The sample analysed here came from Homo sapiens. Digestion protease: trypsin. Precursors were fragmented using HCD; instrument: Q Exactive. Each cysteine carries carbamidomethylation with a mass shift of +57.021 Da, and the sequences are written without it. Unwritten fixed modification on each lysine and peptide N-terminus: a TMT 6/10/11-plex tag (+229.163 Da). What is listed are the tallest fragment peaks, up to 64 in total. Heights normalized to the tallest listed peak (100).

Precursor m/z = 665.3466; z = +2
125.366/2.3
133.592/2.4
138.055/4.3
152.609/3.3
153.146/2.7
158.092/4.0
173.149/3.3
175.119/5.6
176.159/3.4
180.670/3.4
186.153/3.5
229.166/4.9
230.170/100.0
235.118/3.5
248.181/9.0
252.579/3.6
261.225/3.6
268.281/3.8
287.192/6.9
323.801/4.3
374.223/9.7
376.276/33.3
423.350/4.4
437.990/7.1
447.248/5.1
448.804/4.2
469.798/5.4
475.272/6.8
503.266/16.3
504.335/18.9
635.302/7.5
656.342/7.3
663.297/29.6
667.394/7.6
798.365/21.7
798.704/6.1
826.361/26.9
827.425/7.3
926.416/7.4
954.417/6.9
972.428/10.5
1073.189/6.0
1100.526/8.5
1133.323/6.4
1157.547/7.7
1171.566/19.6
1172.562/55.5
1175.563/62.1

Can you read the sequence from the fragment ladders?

For precursor m/z 665.3466 and charge 2+: neutral mass 1328.679 Da.

The y series is read from the C-terminus and starts from water plus a proton (19.018):
y1 376.276: +357.258 = K(+229.16)
y2 504.335: +128.059 = Q
y3 667.394: +163.059 = Y
y4 827.425: +160.031 = C(+57.02)
From the last y ion to the whole peptide (MH+): 502.26 = a gap that may be C(+57.02) + L/I, or S + W, after taking off the terminal +229.16 (this step gives no order)

b ladder, read from the N-terminal end, beginning with a proton (1.007):
b1 287.192: +286.185 = G with the terminal +229.16
b2 374.223: +87.031 = S
b3 503.266: +129.043 = E
b4 663.297: +160.031 = C(+57.02)
b5 826.361: +163.064 = Y
b6 954.417: +128.056 = Q
Beyond the last b ion, up to the whole peptide (MH+, less water): 357.26 = K(+229.16)

Peptide match GSECYQK; calc. mass 1328.680 Da.

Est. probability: 99%
Fragment ions: 230.170 -> intact tag; 287.192 -> b1; 374.223 -> b2; 376.276 -> y1; 475.272 -> a3; 503.266 -> b3; 504.335 -> y2; 635.302 -> a4; 656.342 -> p-H2O^2; 663.297 -> b4; 667.394 -> y3; 798.365 -> a5; 826.361 -> b5; 827.425 -> y4; 954.417 -> b6